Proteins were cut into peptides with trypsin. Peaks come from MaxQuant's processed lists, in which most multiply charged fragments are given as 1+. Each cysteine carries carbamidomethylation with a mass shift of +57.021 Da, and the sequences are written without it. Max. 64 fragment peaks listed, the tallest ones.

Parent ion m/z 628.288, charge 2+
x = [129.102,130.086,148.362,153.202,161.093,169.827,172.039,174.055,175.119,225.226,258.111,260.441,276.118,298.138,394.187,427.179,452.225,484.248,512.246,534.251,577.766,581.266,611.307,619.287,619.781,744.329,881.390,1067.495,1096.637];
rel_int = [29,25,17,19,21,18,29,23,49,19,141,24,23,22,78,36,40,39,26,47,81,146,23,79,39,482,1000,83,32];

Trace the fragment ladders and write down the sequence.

Precursor neutral mass is 1254.561 Da (m/z 628.288, charge state 2+).

y series (read from the C-terminus; start 19.018, water plus a proton):
y1 175.119: +156.101 = R
y3 452.225: +277.106 = possibly N + Y (order not shown)
y4 581.266: +129.041 = E
y5 744.329: +163.063 = Y
y6 881.390: +137.061 = H
y8 1067.495: +186.105 = possibly S + V (order not shown)
Last y ion to whole peptide (MH+): 188.07 = possibly G + M, or S + T (order not shown)

Reading the b ions from the N-terminus, with a proton (1.007) as the start:
b 276.118: +275.111 = possibly F + Q, or K + M(+15.99), or M(+15.99) + Q (order not shown)
b 512.246: +236.128 = possibly H + V (order not shown)

b 276.118 plus y 1067.495 differs from the neutral mass plus two protons by 87.04 = S
b 276.118 plus y 881.390 differs from the neutral mass plus two protons by 99.07 = V

Combined: (188.07 Da)SVHYE(277.106 Da)R. These steps give only the mass of each gap.

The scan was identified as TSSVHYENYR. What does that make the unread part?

188.07 Da is TS, whose residues add up to 188.080.
277.106 Da is NY, whose residues add up to 277.106.
Peptide mass: 1254.563 Da (calculated).

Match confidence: 99%
Ions assigned:
881.390: y6
744.329: y5
581.266: y4
258.111: b3-H2O
1067.495: y8
577.766: y9++
619.287: prec-H2O++
175.119: y1
534.251: y8++
452.225: y3
484.248: a5
619.781: prec-NH3++
512.246: b5
276.118: b3
161.093: a2